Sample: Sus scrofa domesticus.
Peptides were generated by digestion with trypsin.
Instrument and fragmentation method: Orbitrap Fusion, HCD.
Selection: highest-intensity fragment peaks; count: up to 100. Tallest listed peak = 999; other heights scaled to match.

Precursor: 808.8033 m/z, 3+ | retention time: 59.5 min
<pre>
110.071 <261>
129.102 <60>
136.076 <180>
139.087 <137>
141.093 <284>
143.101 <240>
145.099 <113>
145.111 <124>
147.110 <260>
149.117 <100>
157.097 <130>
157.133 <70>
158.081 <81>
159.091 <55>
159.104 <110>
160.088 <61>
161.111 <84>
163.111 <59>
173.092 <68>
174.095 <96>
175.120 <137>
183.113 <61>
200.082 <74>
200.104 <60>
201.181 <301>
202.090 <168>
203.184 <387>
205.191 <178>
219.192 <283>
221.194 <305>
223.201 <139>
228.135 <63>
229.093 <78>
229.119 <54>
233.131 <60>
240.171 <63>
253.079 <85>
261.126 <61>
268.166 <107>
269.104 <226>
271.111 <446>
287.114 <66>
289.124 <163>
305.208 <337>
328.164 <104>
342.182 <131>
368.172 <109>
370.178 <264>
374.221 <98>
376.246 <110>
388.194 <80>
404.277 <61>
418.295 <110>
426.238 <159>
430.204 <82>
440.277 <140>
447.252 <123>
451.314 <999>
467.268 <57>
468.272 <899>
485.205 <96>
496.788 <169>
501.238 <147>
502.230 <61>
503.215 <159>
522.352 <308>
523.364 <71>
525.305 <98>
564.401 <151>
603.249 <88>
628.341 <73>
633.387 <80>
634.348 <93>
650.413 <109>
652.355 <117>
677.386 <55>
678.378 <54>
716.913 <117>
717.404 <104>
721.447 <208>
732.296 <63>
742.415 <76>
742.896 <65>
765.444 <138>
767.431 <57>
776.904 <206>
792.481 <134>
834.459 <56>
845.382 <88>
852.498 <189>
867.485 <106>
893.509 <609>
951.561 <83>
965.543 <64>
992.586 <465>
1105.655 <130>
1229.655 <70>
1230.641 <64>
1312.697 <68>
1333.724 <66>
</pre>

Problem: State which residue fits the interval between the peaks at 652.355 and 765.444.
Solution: Measured gap 113.089 versus residue mass 113.084: a match to leucine or isoleucine (L/I).

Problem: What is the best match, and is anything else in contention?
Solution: {"[iTRAQ8plex]-YPSLQVIGGNVVTAAQAK[iTRAQ8plex]": 0.99}

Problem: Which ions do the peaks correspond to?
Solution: 451.314 = y1, 468.272 = b1, 893.509 = b5, 992.586 = b6, 305.208 = tag ion, 522.352 = y2, 721.447 = y4, 136.076 = Imm-Y, 440.277 = a1, 765.444 = b4, 792.481 = y5, 1105.655 = b7, 716.913 = y12²⁺, 652.355 = b3, 650.413 = y3, 634.348 = b3-H2O, 633.387 = y3-NH3, 229.093 = int GGN, 1333.724 = b10, 228.135 = int IGG

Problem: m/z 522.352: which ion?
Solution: m/z 522.352 is labelled y2, which refers to the last 2 residues (AK), charge 1+.

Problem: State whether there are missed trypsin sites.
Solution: Zero.